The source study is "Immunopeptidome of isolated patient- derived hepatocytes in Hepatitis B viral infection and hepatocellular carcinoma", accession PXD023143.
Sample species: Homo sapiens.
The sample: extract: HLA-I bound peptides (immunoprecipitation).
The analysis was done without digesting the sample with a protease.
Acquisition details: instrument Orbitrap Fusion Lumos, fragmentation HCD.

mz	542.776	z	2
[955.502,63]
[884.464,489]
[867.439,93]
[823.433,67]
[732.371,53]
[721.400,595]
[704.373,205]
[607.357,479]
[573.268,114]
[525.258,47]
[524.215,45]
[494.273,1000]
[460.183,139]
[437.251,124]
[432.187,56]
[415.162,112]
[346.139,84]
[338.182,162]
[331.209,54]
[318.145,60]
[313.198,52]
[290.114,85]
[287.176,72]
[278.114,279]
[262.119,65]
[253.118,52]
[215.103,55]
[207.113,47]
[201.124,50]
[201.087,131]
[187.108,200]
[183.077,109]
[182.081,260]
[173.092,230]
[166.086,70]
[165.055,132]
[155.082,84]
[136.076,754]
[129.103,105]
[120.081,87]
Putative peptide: EAYNLGVRY
Assignment confidence: 99%
Alternative assignments: n/a
Chemical formula: C49H73N13O15; Calculated monoisotopic mass: 1083.5349 Da; Bonds covered: 8 of 8; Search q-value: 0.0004; Stretches of unproven order: none
Ions assigned:
[955.502,63] y8
[884.464,489] y7
[867.439,93] y7-17
[823.433,67] unknown
[732.371,53] unknown
[721.400,595] y6
[704.373,205] y6-17
[607.357,479] y5
[573.268,114] b5-18
[525.258,47] unknown
[524.215,45] unknown
[494.273,1000] y4
[460.183,139] b4-18
[437.251,124] y3
[432.187,56] unknown
[415.162,112] unknown
[346.139,84] b3-18
[338.182,162] y2
[331.209,54] unknown
[318.145,60] unknown
[313.198,52] int GVR
[290.114,85] unknown
[287.176,72] unknown
[278.114,279] int YN
[262.119,65] unknown
[253.118,52] unknown
[215.103,55] unknown
[207.113,47] unknown
[201.124,50] unknown
[201.087,131] b2
[187.108,200] unknown
[183.077,109] b2-18
[182.081,260] y1
[173.092,230] a2
[166.086,70] unknown
[165.055,132] unknown
[155.082,84] unknown
[136.076,754] Y immonium
[129.103,105] unknown
[120.081,87] unknown